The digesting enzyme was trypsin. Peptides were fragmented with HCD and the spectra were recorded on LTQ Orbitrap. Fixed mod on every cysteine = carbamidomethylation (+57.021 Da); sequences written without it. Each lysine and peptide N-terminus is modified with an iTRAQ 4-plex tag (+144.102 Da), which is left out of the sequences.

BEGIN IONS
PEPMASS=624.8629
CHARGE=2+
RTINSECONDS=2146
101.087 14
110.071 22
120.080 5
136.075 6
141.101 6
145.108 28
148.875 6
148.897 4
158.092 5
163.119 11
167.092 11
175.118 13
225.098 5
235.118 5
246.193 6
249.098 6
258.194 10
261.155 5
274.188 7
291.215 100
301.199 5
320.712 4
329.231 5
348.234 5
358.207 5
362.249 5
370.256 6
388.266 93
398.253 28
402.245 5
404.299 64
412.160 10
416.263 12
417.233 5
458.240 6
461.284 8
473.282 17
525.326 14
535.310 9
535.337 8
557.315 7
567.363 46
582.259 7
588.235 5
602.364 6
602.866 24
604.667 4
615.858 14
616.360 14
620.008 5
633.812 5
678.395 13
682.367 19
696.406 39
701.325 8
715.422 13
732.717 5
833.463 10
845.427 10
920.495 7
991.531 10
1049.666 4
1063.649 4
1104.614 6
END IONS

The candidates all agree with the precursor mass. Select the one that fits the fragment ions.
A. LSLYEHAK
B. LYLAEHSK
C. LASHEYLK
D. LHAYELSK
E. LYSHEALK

C

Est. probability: 99%
Fragment assignments:
110.071	imm H
136.075	imm Y
145.108	cleaved tag
225.098	SH internal
258.194	b(1)
274.188	y(1)-NH3
291.215	y(1)
329.231	b(2)
388.266	a(3)
398.253	b(3)-H2O
404.299	y(2)
416.263	b(3)
417.233	y(5)^2
535.310	b(4)-H2O
567.363	y(3)
615.858	parent-H2O^2
616.360	parent-H2O^2 M+1
678.395	y(4)-H2O
682.367	b(5)
696.406	y(4)
833.463	y(5)
845.427	b(6)
920.495	y(6)
991.531	y(7)